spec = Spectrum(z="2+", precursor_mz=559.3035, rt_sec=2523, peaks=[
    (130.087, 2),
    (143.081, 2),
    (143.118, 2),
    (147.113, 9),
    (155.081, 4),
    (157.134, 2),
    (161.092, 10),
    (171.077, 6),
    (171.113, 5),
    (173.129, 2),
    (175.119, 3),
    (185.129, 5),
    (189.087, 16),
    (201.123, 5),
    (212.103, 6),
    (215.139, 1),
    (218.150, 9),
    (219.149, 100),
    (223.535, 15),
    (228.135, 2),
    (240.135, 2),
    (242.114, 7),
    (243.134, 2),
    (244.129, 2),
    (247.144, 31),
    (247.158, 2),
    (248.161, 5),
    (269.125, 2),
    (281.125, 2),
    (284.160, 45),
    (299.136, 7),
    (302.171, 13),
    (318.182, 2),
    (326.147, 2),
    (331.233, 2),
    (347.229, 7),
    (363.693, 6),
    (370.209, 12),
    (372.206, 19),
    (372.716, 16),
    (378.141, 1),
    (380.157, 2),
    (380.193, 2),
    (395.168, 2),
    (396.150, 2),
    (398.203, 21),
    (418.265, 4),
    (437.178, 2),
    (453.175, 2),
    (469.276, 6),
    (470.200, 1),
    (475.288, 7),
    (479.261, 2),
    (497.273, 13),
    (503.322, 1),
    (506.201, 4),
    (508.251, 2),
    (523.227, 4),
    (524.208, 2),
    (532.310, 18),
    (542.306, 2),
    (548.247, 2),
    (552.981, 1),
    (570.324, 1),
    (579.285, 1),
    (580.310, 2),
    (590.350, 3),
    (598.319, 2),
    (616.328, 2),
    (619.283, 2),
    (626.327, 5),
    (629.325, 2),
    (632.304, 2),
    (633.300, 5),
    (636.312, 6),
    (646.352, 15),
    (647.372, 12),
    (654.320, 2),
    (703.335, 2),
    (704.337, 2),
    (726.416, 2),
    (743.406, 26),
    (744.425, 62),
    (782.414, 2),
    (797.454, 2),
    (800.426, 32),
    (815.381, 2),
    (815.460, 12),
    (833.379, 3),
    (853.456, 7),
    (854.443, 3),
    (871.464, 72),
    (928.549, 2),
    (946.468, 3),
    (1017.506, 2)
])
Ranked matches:
- FVAGPNGGSIAK | 99%
Modified residues: none | Theoretical neutral mass: 1116.5928 Da | Matched intensity: 51% | Bonds covered: 10 of 11 | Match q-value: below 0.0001 | Organism: Cajanus cajan
Peak annotations:
mz,ion
147.113,y1 +K
218.150,y2 +A
331.233,y3 +I
418.265,y4 +S
475.288,y5 +G
532.310,y6 +G
646.352,y7 +N
743.406,y8 +P
372.206,y8^2
800.426,y9 +G
871.464,y10 +A
247.144,b2 +FV
318.182,b3 +A
130.087,y1-NH3
201.123,y2-NH3
629.325,y7-NH3
363.693,y8-NH3^2
782.414,y9-H2O
853.456,y10-H2O
854.443,y10-NH3
219.149,a2
143.118,VA-CO internal
155.081,GP internal
157.134,IA-CO internal
171.113,VA internal
185.129,IA internal
212.103,PN internal
228.135,VAG internal
269.125,GPN internal
326.147,GPNG internal
Further peaks fit a co-eluting peptide: TSLAPGSGVVTK [z=2] - b2 189.087, y2 248.161, b3 302.171, y3 347.229, y5 503.322, y6 590.350, y7 647.372, y8 744.425, y9 815.460, y10 928.549

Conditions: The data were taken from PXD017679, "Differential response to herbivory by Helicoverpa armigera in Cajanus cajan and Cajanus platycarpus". This one is from Cajanus cajan. Conditions of this sample: material: leaf. Proteolysis: trypsin. Recorded on Q Exactive HF.